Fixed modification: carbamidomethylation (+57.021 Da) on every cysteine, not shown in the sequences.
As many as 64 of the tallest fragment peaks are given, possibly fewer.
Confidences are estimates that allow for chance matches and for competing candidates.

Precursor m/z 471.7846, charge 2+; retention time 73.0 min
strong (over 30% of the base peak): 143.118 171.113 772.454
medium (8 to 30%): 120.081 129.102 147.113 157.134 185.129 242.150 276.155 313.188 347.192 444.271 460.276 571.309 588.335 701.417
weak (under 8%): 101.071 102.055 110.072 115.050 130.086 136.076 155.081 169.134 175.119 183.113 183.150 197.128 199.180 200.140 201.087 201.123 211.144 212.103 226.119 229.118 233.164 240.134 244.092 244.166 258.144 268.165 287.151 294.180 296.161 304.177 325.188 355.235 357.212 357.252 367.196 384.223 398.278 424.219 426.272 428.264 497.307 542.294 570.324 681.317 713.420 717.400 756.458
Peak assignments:
imm(Q)	101.071
imm(E)	102.055
y1-H2O	129.102
y1-NH3	130.086
a2	143.118
y1	147.113
int. IA-CO	157.134
b2	171.113
int. IA	185.129
int. AE	201.087
b3	242.150
y2-H2O	258.144
y2	276.155
int. ALQ	313.188
y3	347.192
b4	355.235
int. IALQ	426.272
y4	460.276
y5-H2O	570.324
y5-NH3	571.309
y5	588.335
y6	701.417
y7	772.454
Hits: {"GIALQLAEK": "high"}
Chemical formula: C42H75N11O13
Calculated monoisotopic mass: 941.5546 Da
Precursor mass error: +0.1 ppm
Bonds covered: 7 of 8
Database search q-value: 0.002
Neutral mass: 941.555 Da
Residues the ladder does not order: G1-I2

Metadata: Sample species: Dreissena rostriformis bugensis. The sample: material: digestive gland. Digestion enzyme: trypsin. Data were collected on Q Exactive HF-X.